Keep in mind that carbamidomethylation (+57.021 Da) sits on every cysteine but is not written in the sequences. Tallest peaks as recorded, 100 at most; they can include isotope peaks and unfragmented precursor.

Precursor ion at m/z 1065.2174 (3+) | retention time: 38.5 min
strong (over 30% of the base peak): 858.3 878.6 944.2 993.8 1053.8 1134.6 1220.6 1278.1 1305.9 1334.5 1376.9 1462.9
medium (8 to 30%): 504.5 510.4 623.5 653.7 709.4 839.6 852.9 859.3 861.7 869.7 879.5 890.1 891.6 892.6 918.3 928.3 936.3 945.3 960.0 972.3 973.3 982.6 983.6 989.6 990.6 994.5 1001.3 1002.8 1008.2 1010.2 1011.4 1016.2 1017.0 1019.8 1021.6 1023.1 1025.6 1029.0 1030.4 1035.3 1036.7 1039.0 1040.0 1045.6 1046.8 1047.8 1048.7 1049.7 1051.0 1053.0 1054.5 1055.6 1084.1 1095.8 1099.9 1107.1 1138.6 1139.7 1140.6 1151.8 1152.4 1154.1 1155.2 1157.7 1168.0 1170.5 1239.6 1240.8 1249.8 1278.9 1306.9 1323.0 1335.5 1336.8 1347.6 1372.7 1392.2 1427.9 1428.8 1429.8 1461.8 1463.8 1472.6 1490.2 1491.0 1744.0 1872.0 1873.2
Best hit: QSPVDIDTATAQHDPALQPLLISYDKAASK
Match probability: 0.99
Mods: none
Chemical formula: C140H225N37O48
Monoisotopic mass: 3192.6303 Da
Precursor error: +0.0 ppm
Share of listed intensity explained: 33%
Bond coverage: 14 of 29
Observed mass: 3192.630 Da
Order taken from the database: Q1-S2, P3-V4, T8-A9, A11-D14, P15-Q18, S23-D25, K26-K30
Ion assignments: 504.5 [y5], 510.4 [b5-NH3], 623.5 [b6-NH3], 653.7 [y12²⁺], 858.3 [y16²⁺], 869.7 [y8], 890.1 [y25³⁺], 982.6 [y9], 983.6 [y9 M+1], 993.8 [b19²⁺], 1084.1 [y20²⁺], 1095.8 [y10], 1134.6 [y21²⁺], 1220.6 [y23²⁺], 1278.1 [y24²⁺], 1305.9 [y12], 1306.9 [y12 M+1], 1334.5 [y25²⁺], 1336.8 [b25-H2O²⁺ or a13], 1392.2 [y26²⁺], 1461.8 [b14-H2O], 1490.2 [y28²⁺]

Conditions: The sample was prepared from Mus musculus. The proteins had been digested by trypsin. The experiment used LTQ Orbitrap Velos as its mass spectrometer. Fragment m/z values are accurate only to about 0.5.